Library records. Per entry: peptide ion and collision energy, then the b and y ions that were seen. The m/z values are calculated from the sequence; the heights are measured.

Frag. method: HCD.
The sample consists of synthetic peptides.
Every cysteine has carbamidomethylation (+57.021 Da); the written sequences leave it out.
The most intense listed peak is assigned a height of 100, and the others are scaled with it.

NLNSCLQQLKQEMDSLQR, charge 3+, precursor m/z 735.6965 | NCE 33
1503.758		4 = y12
1375.700		13 = y11
1247.641		16 = y10
1134.557		32 = y9
1046.020		3 = y17^2+
1006.462		50 = y8
989.478		100 = y16^2+
932.456		44 = y15^2+
888.940		23 = y14^2+
878.404		32 = y7
808.925		20 = y13^2+
752.383		11 = y12^2+
749.361		27 = y6
688.354		8 = y11^2+
624.324		5 = y10^2+
618.321		20 = y5
567.782		16 = y9^2+
503.294		41 = y4
429.209		4 = b4
416.262		4 = y3
342.177		9 = b3
303.178		6 = y2
228.134		41 = b2
175.119		11 = y1

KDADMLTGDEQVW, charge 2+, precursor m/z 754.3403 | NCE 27
1303.583		39 = b12
1204.515		67 = b11
1076.456		25 = b10
947.414		28 = b9
834.363		7 = y7
832.387		9 = b8
775.365		35 = b7
674.318		51 = b6
652.295		24 = b12^2+
602.761		25 = b11^2+
561.234		20 = b5
538.732		23 = b10^2+
474.211		5 = b9^2+
432.224		3 = y3
430.193		9 = b4
315.166		5 = b3
304.166		50 = y2
244.129		3 = b2
205.097		100 = y1

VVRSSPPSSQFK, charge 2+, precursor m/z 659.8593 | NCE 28
1172.606		47 = b11
1025.537		100 = b10
964.473		16 = y9
897.479		27 = b9
877.441		4 = y8
810.447		24 = b8
790.409		35 = y7
693.357		12 = y6
610.325		4 = y11^2+
586.807		18 = b11^2+
560.791		5 = y10^2+
529.309		41 = b5
513.272		18 = b10^2+
509.272		13 = y4
449.243		5 = b9^2+
442.277		4 = b4
422.240		5 = y3
405.727		5 = b8^2+
362.211		4 = b7^2+
355.245		12 = b3
313.685		3 = b6^2+
294.181		71 = y2
199.144		5 = b2
147.113		45 = y1

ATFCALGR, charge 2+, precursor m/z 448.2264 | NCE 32
824.408		5 = y7
723.361		69 = y6
576.292		100 = y5
416.262		68 = y4
362.184		9 = y6^2+
345.224		19 = y3
288.650		6 = y5^2+
232.140		14 = y2
175.119		8 = y1
173.092		18 = b2

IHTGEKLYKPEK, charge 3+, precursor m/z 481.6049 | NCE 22
777.451		3 = y6
666.357		8 = b6
665.362		18 = y11^2+
664.366		8 = y5
648.851		10 = b11^2+
596.832		100 = y10^2+
546.308		8 = y9^2+
538.262		4 = b5
535.803		1 = b9^2+
501.303		2 = y4
471.756		2 = b8^2+
453.276		4 = y7^2+
390.224		5 = b7^2+
389.229		11 = y6^2+
373.208		4 = y3
352.198		3 = b3
333.682		1 = b6^2+
332.687		1 = y5^2+
251.150		34 = b2
147.113		4 = y1

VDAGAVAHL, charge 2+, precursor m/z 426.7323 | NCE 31
753.389		48 = y8
638.362		50 = y7
567.325		31 = y6
510.303		12 = y5
439.266		19 = y4
414.198		6 = b5
340.198		43 = y3
286.140		5 = b3
269.161		100 = y2
255.655		2 = y5^2+
215.103		77 = b2

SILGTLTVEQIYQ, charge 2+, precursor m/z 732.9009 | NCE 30
1155.662		4 = b11
1042.578		6 = b10
914.519		4 = b9
785.477		4 = b8
686.408		3 = b7
680.325		3 = y5
585.361		5 = b6
472.277		7 = b5
423.224		4 = y3
314.207		7 = b3
310.140		94 = y2
201.123		22 = b2
147.076		100 = y1

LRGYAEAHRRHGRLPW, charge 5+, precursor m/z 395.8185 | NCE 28
765.415		2 = y6
628.357		1 = y5
569.298		10 = y14^3+
561.314		2 = b5
550.290		5 = y13^3+
495.936		100 = y12^3+
490.277		19 = b4
472.257		39 = y11^3+
461.262		2 = y7^2+
429.243		21 = y10^3+
415.234		1 = y3
383.211		2 = y6^2+
327.214		7 = b3
302.150		4 = y2
270.192		5 = b2
205.097		2 = y1

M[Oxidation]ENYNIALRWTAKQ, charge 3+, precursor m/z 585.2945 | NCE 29
1200.685		4 = y10
1086.642		2 = y9
973.558		15 = y8
902.521		6 = y7
803.920		30 = y13^2+
789.437		6 = y6
781.319		4 = b6
739.399		85 = y12^2+
682.378		53 = y11^2+
668.234		6 = b5
633.336		6 = y5
600.846		45 = y10^2+
561.274		6 = b9^2+
554.192		6 = b4
543.825		26 = y9^2+
487.283		68 = y8^2+
451.764		15 = y7^2+
447.256		4 = y4
395.222		6 = y6^2+
391.128		15 = b3
346.208		11 = y3
277.085		32 = b2
275.171		15 = y2
147.076		100 = y1

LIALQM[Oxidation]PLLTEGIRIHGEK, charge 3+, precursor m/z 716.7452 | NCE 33
1462.838		32 = y13
1252.701		14 = y11
1139.617		34 = y10
1038.569		6 = y9
961.530		34 = y17^2+
926.011		14 = y16^2+
909.526		17 = y8
869.469		20 = y15^2+
805.440		44 = y14^2+
731.922		100 = y13^2+
683.396		6 = y12^2+
626.854		6 = y11^2+
583.320		4 = y5
570.312		5 = y10^2+
470.236		6 = y4
455.267		6 = y8^2+
411.297		4 = b4
333.177		20 = y3
298.213		59 = b3
227.175		76 = b2
147.113		40 = y1